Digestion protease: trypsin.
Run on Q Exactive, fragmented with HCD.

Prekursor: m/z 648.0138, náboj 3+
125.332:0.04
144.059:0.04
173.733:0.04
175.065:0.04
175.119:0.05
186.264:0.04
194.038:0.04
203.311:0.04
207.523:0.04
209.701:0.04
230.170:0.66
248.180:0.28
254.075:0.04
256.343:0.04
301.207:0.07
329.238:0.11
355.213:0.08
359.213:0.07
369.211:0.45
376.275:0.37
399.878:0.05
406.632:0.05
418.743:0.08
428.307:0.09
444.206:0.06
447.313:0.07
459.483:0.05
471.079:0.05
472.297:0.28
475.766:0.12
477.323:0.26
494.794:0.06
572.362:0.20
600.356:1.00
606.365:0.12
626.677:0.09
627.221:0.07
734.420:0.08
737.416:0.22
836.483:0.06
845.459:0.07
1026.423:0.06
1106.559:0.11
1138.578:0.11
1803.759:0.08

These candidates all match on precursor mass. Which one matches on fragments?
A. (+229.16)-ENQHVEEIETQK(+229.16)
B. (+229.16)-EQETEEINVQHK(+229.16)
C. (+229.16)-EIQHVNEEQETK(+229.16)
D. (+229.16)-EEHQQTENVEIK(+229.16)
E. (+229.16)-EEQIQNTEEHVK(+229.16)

C fits best.

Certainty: 99%
Fragment ions:
230.170  tag ion
359.213  b1
369.211  b4^2+
376.275  y1
418.743  b5^2+
472.297  b2
475.766  b6^2+
477.323  y2
572.362  a3
600.356  b3
606.365  y3
734.420  y4
737.416  b4
836.483  b5
845.459  y5-H2O
1106.559  y7